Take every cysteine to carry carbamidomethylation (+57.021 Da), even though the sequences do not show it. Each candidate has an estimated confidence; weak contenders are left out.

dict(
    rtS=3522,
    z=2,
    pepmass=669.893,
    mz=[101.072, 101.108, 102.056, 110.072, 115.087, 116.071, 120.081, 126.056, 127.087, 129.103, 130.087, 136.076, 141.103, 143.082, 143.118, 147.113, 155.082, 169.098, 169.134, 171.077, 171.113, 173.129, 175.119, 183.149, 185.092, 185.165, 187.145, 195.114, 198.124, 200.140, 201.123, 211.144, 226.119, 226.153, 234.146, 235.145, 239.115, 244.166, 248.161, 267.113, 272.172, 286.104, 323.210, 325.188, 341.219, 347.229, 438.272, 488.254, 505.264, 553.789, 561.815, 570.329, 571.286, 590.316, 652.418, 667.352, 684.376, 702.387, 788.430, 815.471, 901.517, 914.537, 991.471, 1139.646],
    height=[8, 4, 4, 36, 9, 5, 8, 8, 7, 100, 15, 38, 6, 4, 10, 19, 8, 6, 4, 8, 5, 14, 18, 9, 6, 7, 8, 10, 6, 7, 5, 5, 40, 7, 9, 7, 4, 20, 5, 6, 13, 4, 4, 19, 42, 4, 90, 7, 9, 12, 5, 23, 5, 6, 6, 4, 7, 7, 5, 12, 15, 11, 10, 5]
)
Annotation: 147.113 y1 +K; 244.166 y2 +P; 341.219 y3 +P; 438.272 y4 +P; 815.471 y7 +YTI; 914.537 y8 +V; 1139.646 y10 +PQ; 570.329 y10++; 200.140 b2 +KA; 788.430 b7; 901.517 b8 +I; 129.103 y1-H2O; 130.087 y1-NH3; 226.153 y2-H2O; 323.210 y3-H2O; 561.815 y10-NH3++; 101.108 a1; 325.188 int PQV; 488.254 int PQVY; 702.387 int PQVYTI; 101.072 imm(Q); 136.076 imm(Y)
ID: KAPQVYTIPPPK [99%]
Mods: none
Formula: C64H103N15O16
Monoisotopic mass: 1337.7707 Da
Bonds covered: 8 of 11
Residues whose order the peaks leave open: K1-A2, P3-Q4, Y6-T7

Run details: Enzyme: trypsin. Data were collected with HCD fragmentation on Q Exactive HF.